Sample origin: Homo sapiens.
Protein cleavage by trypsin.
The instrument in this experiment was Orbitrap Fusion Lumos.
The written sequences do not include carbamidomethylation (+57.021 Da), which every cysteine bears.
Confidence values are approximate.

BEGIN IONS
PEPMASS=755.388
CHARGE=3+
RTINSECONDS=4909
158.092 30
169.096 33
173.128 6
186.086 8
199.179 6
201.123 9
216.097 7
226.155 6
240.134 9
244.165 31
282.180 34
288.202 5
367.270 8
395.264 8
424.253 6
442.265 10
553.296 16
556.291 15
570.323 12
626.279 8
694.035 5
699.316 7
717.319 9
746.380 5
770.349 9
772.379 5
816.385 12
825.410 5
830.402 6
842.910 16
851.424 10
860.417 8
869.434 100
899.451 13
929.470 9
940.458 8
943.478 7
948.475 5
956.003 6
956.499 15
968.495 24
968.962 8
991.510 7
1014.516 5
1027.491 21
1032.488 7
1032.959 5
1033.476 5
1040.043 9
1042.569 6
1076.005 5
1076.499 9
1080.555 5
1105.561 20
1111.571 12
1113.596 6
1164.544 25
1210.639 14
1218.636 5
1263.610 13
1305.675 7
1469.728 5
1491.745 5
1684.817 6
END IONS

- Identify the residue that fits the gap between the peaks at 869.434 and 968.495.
  A residue mass of 99.068, that of valine (V), matches the observed gap of 99.061.

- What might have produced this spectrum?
  NAPALISEYSLHVPSDQPTPK
Certainty: 0.99

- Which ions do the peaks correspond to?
  y2 244.165
y4 442.265
y5 570.323
y7 772.379
y8 869.434
y9 968.495
y10 1105.561
y11 1218.636
y12 1305.675
y15 1684.817
y15++ 842.910
y16++ 899.451
y17++ 956.003
y18++ 991.510
y19++ 1040.043
b2 186.086
y2-H2O 226.155
y4-H2O 424.253
y8-H2O 851.424
a2 158.092
internal AP 169.096
internal IS-CO 173.128
internal IS 201.123
internal APA 240.134
internal PAL 282.180
internal PALI 395.264
internal PSDQPT 626.279

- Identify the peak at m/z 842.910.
  m/z 842.910 represents y15++, namely the last 15 residues (SEYSLHVPSDQPTPK), charge 2+.

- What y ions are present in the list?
  y2, y4, y5, y7, y8, y9, y10, y11, y12, y15, y16, y17, y18 and y19.

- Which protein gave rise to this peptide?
  Inositol 1,4,5-trisphosphate receptor-interacting protein (ITPRIP, Q8IWB1), residues 526 to 546.